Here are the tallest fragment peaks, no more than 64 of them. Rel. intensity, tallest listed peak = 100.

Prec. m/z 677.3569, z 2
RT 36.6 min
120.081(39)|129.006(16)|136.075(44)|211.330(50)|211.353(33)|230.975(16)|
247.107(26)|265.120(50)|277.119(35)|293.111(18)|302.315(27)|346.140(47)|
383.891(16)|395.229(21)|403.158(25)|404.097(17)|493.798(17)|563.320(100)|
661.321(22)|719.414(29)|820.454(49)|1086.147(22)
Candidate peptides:
1) EYAGITGVPAFTK, probability 0.90
Mods: none; Calculated monoisotopic mass: 1352.6976 Da; Intensity explained: 59%; Bond coverage: 5 of 12; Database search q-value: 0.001; Stretches of unproven order: E1-Y2, A3-I5, G7-V8, P9-A10, F11-K13
Peak identities:
120.081(39) <F immonium>|129.006(16) <?>|136.075(44) <Y immonium>|211.330(50) <?>|211.353(33) <?>|230.975(16) <?>|
247.107(26) <?>|265.120(50) <a2>|277.119(35) <?>|293.111(18) <b2>|302.315(27) <?>|346.140(47) <b3-18>|
383.891(16) <?>|395.229(21) <y3>|403.158(25) <b4-18>|404.097(17) <?>|493.798(17) <?>|563.320(100) <y5>|
661.321(22) <?>|719.414(29) <y7>|820.454(49) <y8>|1086.147(22) <?>

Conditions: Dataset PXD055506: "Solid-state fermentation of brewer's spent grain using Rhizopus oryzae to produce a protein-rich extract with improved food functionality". The study's record names Hordeum vulgare and Rhizopus arrhizus. Conditions of this sample: treatment: solid-state fermentation with Rhizopus oryzae; material: brewer's spent grain. Protein digestion was performed with trypsin. Instrument used: Q Exactive HF. Fragmentation used: HCD.